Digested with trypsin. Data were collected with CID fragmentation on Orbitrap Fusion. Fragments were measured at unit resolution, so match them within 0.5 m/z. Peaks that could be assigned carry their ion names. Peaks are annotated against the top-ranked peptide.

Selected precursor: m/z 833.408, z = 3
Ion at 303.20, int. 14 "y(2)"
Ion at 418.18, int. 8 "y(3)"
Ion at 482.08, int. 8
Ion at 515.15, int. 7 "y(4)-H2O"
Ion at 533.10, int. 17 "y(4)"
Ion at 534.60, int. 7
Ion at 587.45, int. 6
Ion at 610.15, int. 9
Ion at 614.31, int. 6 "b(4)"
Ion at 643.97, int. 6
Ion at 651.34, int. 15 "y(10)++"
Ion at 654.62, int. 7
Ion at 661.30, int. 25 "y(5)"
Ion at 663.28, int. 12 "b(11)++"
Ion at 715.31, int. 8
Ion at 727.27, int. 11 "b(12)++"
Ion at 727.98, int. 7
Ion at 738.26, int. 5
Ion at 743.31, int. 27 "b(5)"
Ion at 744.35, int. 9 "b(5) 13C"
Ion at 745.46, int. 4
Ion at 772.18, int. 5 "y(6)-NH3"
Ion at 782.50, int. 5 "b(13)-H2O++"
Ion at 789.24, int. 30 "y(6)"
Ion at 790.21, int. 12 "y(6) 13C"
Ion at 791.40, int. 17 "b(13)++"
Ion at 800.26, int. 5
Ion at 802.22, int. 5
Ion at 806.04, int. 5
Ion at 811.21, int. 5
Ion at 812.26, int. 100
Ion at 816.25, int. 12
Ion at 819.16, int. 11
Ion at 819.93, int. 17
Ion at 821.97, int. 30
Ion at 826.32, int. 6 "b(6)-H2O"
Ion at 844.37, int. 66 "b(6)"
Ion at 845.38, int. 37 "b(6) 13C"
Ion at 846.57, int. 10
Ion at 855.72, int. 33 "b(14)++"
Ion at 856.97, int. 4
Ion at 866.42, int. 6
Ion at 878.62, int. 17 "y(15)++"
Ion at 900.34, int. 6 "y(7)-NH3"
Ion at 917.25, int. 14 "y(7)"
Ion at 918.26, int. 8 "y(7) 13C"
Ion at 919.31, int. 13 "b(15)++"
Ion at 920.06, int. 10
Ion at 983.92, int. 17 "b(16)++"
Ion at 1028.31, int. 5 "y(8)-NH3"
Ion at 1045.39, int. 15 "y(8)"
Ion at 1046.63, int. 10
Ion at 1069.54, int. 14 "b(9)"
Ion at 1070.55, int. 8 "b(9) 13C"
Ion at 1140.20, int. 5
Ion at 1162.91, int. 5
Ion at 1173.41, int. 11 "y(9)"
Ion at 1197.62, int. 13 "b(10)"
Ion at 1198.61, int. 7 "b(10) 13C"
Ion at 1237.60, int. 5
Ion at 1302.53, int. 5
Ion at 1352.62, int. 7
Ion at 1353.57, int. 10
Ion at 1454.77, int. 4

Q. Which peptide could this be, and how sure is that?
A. (tmt)-LEAAETPGAQQQQQQQDDQR, high, 99%

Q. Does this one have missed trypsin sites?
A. The peptide contains none.